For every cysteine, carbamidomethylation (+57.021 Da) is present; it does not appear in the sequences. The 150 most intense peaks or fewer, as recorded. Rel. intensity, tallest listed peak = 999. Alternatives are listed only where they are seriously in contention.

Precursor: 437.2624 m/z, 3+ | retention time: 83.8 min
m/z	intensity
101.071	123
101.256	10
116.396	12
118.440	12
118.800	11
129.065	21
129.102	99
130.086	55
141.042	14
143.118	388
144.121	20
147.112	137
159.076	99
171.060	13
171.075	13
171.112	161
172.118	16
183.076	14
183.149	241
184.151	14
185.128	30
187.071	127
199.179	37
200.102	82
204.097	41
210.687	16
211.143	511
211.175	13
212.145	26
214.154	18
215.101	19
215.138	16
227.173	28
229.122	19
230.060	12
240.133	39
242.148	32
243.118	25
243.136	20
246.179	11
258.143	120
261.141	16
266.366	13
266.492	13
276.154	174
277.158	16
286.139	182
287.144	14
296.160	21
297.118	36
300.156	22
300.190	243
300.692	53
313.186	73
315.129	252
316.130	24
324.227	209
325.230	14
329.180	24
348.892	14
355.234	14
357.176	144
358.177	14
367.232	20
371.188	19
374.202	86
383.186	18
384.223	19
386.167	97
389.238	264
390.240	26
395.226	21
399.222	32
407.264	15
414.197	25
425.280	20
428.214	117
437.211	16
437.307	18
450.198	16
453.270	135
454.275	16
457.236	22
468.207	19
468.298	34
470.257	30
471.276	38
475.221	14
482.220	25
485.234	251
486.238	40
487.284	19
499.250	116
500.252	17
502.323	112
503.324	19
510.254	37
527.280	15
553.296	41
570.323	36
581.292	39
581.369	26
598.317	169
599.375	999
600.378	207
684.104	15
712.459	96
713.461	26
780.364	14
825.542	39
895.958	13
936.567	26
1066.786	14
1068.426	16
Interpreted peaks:
599.375  y5
211.143  int LP
143.118  a2
389.238  y3
315.129  int DAQ
485.234  b5
300.190  y5++
183.149  int LP-CO
324.227  int LLP
600.378  y5 13C
286.139  b3
276.154  y2
598.317  b6
171.112  b2
357.176  b4
147.112  y1
453.270  int PLIE
187.071  int DA
101.071  imm Q
258.143  a3
428.214  int DAQL
502.323  y4
159.076  int DA-CO
129.102  y1-H2O
712.459  y6
200.102  int AQ
313.186  int AQL
130.086  y1-NH3
300.692  y5++ 13C
486.238  b5 13C
581.292  b6-NH3
825.542  y7
199.179  int LL-CO
570.323  a6
468.298  y8-H2O++
242.148  int QL
227.173  int LL
581.369  y5-H2O
390.240  y3 13C
936.567  y8-NH3
713.461  y6 13C
212.145  int LP 13C
414.197  int VDAQ
316.130  int DAQ 13C
329.180  a4
457.236  a5
144.121  a2 13C
468.207  b5-NH3
215.101  int VD
503.324  y4 13C
214.154  int QL-CO
277.158  y2 13C
454.275  int PLIE 13C
325.230  int LLP 13C
184.151  int LP-CO 13C
358.177  b4 13C
355.234  int QLL
287.144  b3 13C
Proposed peptide: AVDAQLLPLIEK
Conf.: 0.99
Modifications: none
Chemical formula: C60H104N14O18
Precursor error: +0.1 ppm
Intensity explained: 83%
Bond coverage: 10 of 11
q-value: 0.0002
Protein: Large ribosomal subunit protein uL6 N-terminal domain-containing protein (AXG93_4421s1160, A0A176WI35)
Protein positions: 197-208
Measured neutral mass: 1308.765 Da
Order not shown by the fragments: A1-V2

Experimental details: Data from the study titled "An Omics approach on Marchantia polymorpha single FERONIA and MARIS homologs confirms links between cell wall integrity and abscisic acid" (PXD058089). The biological source of the sample is Marchantia polymorpha. Sample conditions: run type: fraction series; material: thallus with rhizoids; pooled conditions: Tak-1, Tak-2, Mpfer-1, Mpmri-1; extract: strong cation exchange fractionation; fraction: SCX fraction 6. The digest was prepared with trypsin. The mass spectrometer used was Q Exactive Plus, with HCD as the fragmentation method.